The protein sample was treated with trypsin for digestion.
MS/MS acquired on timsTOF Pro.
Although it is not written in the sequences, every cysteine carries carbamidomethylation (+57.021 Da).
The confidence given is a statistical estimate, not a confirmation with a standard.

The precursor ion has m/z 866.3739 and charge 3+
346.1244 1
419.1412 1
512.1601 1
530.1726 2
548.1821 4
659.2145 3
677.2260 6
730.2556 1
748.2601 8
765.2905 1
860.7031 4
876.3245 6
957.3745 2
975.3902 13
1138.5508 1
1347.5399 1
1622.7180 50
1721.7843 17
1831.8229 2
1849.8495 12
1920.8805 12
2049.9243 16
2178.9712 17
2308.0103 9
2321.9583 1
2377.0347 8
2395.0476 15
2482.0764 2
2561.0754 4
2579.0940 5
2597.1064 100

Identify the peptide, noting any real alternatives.
1) DSSEEEAQVPEEEPEHQEIEEK	0.99

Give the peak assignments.
y13 1622.72 | y14 1721.78 | y15 1849.85 | y16 1920.88 | y17 2049.92 | y18 2178.97 | y19 2308.01 | y20 2395.05 | y21 2482.08 | b4 419.14 | b5 548.18 | b6 677.23 | b7 748.26 | b8 876.32 | b9 975.39 | b20 2321.96 | y15-H2O 1831.82 | y20-H2O 2377.03 | b5-H2O 530.17 | b6-H2O 659.21 | b7-H2O 730.26 | b9-H2O 957.37 | precursor-NH3+++ 860.70 | precursor 2597.11 | int(SEE) 346.12

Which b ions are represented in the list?
b4, b5, b6, b7, b8, b9 and b20.